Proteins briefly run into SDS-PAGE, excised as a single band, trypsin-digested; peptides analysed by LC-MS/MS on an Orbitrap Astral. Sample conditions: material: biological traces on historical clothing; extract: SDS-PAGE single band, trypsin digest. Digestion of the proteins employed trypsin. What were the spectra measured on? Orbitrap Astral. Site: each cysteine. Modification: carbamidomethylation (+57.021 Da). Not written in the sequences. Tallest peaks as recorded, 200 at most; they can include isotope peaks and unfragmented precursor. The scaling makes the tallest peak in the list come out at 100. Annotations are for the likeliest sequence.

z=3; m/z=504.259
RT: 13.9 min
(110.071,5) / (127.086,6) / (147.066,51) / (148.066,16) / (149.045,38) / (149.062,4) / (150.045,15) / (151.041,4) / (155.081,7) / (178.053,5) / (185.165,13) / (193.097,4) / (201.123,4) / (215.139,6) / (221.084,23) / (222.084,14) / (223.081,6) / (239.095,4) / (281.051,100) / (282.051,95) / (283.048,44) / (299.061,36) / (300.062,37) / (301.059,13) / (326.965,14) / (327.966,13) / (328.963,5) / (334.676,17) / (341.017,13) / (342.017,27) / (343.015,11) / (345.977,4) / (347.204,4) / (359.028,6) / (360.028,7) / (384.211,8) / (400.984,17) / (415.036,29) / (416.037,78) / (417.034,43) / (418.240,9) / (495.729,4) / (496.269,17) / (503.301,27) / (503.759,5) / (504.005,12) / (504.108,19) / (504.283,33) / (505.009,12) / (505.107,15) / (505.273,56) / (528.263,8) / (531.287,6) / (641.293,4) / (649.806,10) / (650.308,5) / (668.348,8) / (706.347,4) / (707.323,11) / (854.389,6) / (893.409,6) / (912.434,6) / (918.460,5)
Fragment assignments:
ion	m/z
Imm-H	110.071
a2	185.165
y3	347.204
y4	418.240
y10++	528.263
y12-NH3++	641.293
y12++	649.806
y12++ isotope	650.308
y13++	706.347
b8	893.409
y9	918.460
Top candidate: VLNEHEGNISATAR (0.90)
Modifications: none; Molecular formula: C62H103N21O23; Monoisotopic mass: 1509.7536 Da; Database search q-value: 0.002; Neutral mass: 1509.755 Da